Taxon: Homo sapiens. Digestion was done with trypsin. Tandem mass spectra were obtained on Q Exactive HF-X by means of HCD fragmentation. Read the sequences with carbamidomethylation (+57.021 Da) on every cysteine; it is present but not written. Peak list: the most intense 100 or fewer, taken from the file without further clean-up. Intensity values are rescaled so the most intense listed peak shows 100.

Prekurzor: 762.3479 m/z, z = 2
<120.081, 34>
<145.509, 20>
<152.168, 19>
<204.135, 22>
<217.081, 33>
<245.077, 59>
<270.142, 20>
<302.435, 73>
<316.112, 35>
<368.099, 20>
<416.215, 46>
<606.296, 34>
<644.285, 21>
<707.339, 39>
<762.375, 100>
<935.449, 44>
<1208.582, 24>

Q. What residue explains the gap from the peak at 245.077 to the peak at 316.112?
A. The gap is 71.035, which matches alanine (A), residue mass 71.037.

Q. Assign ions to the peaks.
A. {"204.135": "y2", "217.081": "a2", "245.077": "b2", "316.112": "b3", "416.215": "y4", "606.296": "y5", "707.339": "y6", "935.449": "y8", "1208.582": "y11"}

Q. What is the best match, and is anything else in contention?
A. DEASSVEVTW[+3.9949]PDGK
Certainty: 90%

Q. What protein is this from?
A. Cartilage acidic protein 1 (CRTAC1, Q9NQ79), residues 498 to 511.

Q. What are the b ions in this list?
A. b2 and b3.

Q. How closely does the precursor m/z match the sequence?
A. m/z calculated: 762.3466. Resulting error: +1.6 ppm.

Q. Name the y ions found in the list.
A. y2, y4, y5, y6, y8 and y11.